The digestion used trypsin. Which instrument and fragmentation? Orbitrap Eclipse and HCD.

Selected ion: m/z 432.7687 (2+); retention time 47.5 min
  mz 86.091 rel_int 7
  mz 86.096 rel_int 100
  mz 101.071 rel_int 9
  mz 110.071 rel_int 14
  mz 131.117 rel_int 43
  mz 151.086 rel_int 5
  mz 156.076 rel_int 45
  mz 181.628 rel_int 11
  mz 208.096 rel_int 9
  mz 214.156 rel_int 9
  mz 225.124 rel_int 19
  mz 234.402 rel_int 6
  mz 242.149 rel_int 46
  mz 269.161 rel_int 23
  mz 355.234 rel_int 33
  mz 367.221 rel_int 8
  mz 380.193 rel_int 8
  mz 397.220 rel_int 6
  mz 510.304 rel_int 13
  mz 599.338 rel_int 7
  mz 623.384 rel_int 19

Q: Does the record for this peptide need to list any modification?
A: No reportable modification.

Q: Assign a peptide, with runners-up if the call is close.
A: LQILQIH (99%)

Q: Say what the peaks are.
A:
86.096: immonium L/I
101.071: immonium Q
110.071: immonium H
156.076: y1
214.156: a2
225.124: b2-NH3
242.149: b2
269.161: y2
355.234: b3
380.193: y3-NH3
397.220: y3
510.304: y4
623.384: y5

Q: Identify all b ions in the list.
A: b2 and b3.

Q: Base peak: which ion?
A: The peak at m/z 86.096 is the ion immonium L/I, which here means the immonium ion of leucine or isoleucine.

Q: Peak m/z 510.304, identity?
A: Peak m/z 510.304 -> y4: the last 4 residues (LQIH), charge 1+.